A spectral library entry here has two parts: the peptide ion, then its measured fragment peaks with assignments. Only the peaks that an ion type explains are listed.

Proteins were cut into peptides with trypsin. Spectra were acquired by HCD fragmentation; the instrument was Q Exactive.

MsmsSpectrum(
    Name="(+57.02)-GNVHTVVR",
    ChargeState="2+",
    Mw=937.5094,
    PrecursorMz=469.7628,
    moz=np.array([72.082, 74.061, 87.056, 110.072, 158.092, 175.119, 201.124, 229.093, 297.181, 300.166, 306.184, 324.661, 328.162, 355.719, 373.255, 412.740, 460.759, 461.253, 474.303, 611.361, 710.428]),
    intensity=np.array([512, 184, 285, 882, 120, 565, 181, 1000, 129, 191, 328, 107, 133, 150, 115, 128, 146, 333, 496, 727, 211]),
    ann=["V immonium", "T immonium", "a1", "H immonium", "y1-NH3", "y1", "internal TV", "b2", "y5-H2O++", "a3", "y5++", "b6-NH3++", "b3", "y6++", "y3", "y7++", "precursor-H2O++", "precursor-NH3++", "y4", "y5", "y6"]
)
How sure: 90%

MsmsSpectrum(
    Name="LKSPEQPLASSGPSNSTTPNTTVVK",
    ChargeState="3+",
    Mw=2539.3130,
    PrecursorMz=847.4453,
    moz=np.array([242.186, 313.187, 355.161, 442.195, 616.303, 664.840, 673.353, 683.372, 701.861, 758.442, 859.490, 893.509, 920.972, 929.482, 960.536, 964.552, 1051.576, 1138.599, 1161.616, 1195.630, 1248.635, 1345.703, 1385.698, 1386.699]),
    intensity=np.array([164, 111, 143, 114, 110, 109, 280, 278, 110, 1000, 575, 126, 119, 303, 491, 267, 121, 120, 271, 280, 124, 153, 139, 148]),
    ann=["b2", "internal KSP", "internal PEQ", "internal SPEQ", "y12-NH3++", "y13-NH3++", "y13++", "b6", "y14++", "y7", "y8", "b8", "y19-NH3++", "y19++", "y9", "b9", "b10", "b11", "y11", "b12", "y12", "y13", "y14-NH3", "y14-NH3 13C"]
)
How sure: 99%